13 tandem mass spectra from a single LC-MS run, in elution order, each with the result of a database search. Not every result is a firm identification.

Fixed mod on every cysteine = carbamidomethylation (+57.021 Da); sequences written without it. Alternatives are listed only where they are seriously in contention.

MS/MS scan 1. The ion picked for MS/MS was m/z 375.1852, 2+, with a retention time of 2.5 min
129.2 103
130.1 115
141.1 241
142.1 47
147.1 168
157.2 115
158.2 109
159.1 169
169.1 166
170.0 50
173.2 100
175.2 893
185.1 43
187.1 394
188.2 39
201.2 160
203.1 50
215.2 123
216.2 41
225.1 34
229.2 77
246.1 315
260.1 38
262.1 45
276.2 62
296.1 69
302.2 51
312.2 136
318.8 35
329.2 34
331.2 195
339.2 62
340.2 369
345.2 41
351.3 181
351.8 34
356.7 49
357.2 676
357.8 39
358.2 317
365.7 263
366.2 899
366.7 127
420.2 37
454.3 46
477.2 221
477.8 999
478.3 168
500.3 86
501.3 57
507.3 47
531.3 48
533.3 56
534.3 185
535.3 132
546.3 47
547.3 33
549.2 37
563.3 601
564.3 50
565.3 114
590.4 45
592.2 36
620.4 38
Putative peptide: unknown

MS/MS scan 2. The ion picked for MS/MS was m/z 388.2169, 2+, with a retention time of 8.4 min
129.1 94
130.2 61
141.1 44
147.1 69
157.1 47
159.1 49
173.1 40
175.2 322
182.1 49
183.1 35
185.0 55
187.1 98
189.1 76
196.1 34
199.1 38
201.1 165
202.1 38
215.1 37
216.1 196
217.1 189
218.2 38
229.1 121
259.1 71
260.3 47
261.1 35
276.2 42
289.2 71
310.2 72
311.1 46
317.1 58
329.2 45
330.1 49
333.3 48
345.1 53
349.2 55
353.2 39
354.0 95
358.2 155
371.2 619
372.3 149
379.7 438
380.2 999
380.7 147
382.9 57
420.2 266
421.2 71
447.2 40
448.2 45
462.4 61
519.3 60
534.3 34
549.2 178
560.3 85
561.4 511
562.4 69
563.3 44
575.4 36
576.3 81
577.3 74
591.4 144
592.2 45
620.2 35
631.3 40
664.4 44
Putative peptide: no reliable match

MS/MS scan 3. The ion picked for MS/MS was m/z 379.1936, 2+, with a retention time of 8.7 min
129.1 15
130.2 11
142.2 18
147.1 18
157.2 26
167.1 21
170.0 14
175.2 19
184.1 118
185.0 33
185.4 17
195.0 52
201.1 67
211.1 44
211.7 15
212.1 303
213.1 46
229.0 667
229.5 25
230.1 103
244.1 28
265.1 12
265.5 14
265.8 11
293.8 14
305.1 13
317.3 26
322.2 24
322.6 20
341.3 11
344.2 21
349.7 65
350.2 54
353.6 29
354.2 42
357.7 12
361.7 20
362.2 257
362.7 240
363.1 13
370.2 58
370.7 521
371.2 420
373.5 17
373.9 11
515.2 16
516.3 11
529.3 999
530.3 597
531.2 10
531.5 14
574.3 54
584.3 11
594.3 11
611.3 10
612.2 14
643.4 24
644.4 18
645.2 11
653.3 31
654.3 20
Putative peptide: NNPDGLK
Probability: 0.40
Peaks accounted for: 317.3 y3, 529.3 y5, 643.4 y6, 322.2 y6 2+, 229.0 b2, 211.1 b2-H2O, 212.1 b2-NH3, 201.1 a2, 370.2 precursor-H2O 2+

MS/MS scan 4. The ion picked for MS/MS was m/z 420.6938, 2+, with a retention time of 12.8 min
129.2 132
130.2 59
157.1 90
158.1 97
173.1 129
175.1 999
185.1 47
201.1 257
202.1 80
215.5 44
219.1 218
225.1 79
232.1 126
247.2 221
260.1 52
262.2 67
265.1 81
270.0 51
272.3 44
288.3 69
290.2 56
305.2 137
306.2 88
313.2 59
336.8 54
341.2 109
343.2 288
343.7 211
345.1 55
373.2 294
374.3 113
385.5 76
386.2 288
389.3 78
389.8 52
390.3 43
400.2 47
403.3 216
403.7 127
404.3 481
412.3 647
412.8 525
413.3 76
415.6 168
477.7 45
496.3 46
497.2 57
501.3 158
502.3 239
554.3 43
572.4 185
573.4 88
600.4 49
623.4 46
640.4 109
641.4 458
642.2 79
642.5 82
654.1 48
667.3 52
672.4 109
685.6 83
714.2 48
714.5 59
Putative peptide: unidentified

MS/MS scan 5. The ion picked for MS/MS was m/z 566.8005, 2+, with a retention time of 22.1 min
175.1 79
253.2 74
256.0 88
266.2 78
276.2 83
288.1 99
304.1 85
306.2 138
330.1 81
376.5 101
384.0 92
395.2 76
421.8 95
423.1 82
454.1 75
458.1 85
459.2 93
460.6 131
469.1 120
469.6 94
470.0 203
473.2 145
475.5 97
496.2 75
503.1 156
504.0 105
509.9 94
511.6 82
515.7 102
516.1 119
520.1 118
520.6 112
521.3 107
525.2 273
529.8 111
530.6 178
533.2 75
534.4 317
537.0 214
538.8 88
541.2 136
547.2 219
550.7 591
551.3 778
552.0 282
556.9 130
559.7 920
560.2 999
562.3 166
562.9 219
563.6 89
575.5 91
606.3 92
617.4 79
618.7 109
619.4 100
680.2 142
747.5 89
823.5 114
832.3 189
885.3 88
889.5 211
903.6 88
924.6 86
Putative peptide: no reliable match

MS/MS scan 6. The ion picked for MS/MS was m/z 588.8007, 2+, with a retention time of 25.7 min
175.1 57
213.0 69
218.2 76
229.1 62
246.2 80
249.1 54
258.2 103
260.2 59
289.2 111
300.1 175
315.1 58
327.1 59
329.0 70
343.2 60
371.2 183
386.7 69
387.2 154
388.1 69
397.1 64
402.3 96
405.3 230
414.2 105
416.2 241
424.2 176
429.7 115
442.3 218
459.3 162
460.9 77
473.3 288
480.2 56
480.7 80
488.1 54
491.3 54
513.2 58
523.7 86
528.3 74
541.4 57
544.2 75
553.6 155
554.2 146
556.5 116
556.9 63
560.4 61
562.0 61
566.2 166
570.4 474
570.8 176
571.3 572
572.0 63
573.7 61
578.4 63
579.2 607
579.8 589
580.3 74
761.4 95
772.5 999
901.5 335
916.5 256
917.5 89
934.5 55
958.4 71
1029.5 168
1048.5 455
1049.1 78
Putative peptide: KFEPSGDAVAR
Probability: 0.90
Calculated monoisotopic mass: 1175.5935 Da; Error: -5.6 ppm; Explained intensity: 43%
Peaks accounted for: 175.1 y1, 246.2 y2, 416.2 y4, 772.5 y8, 386.7 y8 2+, 901.5 y9, 1048.5 y10, 405.3 b3, 761.4 b7, 229.1 y2-NH3, 327.1 y3-H2O, 442.3 y9-H2O 2+, 258.2 b2-H2O, 387.2 b3-H2O, 571.3 b5-H2O or y6-NH3, 579.8 precursor-H2O 2+

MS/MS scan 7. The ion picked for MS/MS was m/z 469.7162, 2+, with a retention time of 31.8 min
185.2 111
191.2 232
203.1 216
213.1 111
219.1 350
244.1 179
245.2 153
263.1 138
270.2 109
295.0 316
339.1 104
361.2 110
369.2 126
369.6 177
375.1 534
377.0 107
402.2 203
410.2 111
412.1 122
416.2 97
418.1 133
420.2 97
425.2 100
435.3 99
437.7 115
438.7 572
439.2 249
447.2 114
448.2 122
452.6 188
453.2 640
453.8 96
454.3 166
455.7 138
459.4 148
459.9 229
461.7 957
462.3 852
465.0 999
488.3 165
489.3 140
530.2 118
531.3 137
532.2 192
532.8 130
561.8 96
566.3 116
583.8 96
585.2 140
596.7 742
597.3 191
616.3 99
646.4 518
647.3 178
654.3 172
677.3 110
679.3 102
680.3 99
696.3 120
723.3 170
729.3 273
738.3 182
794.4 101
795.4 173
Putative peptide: no confident match

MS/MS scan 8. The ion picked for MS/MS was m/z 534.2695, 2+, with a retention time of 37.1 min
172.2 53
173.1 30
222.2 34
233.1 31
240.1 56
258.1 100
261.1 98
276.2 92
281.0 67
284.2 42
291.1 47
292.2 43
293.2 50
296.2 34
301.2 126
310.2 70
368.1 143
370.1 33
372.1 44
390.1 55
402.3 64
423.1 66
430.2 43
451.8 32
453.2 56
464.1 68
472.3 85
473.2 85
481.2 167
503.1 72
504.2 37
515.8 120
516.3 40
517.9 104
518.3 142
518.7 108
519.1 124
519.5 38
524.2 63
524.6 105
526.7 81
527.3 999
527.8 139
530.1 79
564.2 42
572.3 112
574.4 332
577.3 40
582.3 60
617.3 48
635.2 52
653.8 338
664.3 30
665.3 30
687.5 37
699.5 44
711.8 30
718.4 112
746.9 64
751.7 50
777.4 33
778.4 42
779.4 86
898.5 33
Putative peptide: GDHWGLLGGR
Probability: 0.75
Peaks accounted for: 402.3 y4, 258.1 y5 2+, 572.3 y6, 310.2 b3, 779.4 b7

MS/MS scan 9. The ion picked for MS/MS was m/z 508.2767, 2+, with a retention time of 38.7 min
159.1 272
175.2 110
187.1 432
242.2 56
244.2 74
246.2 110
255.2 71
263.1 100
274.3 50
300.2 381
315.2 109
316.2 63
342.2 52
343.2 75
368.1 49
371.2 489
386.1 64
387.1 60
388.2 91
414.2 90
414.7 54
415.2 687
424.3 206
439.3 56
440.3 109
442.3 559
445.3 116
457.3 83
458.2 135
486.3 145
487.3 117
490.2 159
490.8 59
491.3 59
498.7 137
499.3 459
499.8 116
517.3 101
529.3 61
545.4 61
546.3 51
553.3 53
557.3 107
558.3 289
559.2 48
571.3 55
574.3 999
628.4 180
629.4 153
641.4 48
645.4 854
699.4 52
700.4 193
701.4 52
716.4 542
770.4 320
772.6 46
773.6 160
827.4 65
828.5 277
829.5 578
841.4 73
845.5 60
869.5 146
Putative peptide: SVLAAGENVR
Probability: 0.98
Calculated monoisotopic mass: 1014.5458 Da; Error: -6.8 ppm; Explained intensity: 59%
Peaks accounted for: 175.2 y1, 274.3 y2, 388.2 y3, 517.3 y4, 574.3 y5, 645.4 y6, 716.4 y7, 829.5 y8, 415.2 y8 2+, 187.1 b2, 300.2 b3, 371.2 b4, 442.3 b5, 628.4 b7, 841.4 b9, 557.3 y5-NH3, 699.4 y7-NH3, 424.3 b5-H2O, 159.1 a2, 343.2 a4

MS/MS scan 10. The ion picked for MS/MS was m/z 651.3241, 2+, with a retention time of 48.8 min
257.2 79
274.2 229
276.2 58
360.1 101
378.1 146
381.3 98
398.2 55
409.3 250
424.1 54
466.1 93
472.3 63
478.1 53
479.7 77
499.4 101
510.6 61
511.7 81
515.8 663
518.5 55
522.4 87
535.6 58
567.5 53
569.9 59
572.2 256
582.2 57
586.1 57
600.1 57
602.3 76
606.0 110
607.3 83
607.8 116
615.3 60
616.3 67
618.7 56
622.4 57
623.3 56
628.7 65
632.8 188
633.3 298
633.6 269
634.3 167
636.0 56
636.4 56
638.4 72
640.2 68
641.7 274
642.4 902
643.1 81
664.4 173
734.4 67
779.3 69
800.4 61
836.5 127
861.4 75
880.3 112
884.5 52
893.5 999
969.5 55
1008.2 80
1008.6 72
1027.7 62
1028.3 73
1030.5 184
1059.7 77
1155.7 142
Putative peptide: no reliable match

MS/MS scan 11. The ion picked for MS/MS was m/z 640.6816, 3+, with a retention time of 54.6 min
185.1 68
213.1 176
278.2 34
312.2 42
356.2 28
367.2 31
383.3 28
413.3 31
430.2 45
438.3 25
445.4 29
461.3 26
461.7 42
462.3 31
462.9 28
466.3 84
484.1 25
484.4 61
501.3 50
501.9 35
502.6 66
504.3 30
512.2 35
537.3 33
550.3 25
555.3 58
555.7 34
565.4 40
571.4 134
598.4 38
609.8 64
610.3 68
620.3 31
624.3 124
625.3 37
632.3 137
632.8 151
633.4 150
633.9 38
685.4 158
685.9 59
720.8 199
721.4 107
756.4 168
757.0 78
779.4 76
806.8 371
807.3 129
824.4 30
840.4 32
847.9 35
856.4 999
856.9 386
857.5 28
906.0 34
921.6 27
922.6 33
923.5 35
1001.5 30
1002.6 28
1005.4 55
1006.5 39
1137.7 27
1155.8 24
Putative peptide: none found

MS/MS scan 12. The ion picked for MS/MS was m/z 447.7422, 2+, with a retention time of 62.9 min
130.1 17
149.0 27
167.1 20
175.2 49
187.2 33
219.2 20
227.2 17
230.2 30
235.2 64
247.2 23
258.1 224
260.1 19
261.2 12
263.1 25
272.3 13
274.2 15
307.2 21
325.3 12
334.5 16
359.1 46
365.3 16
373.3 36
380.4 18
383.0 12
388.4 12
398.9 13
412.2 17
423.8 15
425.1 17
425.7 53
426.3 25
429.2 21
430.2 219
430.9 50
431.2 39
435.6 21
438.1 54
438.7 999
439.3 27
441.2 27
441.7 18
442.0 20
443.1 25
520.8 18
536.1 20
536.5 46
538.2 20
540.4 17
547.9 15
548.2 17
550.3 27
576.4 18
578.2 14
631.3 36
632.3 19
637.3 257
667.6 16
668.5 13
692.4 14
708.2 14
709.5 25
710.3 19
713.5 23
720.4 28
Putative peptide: AWTYVVR
Probability: 0.90
Calculated monoisotopic mass: 893.4759 Da; Error: -6.8 ppm; Explained intensity: 53%
Peaks accounted for: 175.2 y1, 373.3 y3, 637.3 y5, 258.1 b2, 359.1 b3, 720.4 b6, 230.2 a2, 438.7 precursor-H2O 2+

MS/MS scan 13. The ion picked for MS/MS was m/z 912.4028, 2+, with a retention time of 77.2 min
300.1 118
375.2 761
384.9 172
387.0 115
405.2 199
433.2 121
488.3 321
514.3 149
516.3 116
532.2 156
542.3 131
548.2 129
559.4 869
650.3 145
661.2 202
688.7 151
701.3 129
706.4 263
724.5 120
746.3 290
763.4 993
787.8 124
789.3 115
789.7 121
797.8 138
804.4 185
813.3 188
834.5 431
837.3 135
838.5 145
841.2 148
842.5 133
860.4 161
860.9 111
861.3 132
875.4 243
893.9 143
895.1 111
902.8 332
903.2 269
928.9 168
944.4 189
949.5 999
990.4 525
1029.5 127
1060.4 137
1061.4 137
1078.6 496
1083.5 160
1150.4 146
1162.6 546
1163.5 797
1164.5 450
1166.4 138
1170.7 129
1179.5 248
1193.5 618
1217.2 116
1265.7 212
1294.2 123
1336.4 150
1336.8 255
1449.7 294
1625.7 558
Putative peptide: no confident match

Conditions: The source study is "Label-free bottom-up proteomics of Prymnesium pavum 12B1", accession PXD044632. The analysed material came from Prymnesium parvum. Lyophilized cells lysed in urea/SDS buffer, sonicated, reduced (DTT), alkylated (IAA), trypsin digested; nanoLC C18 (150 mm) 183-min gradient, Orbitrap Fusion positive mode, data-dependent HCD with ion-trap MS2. Recorded for this sample: strain: 12B1; material: lyophilized cell pellet; extract: tryptic peptides (urea/SDS lysate). Cleaved with trypsin. The instrument was Orbitrap Fusion, and the fragmentation method was CID. Fragment tolerance: 0.5 m/z.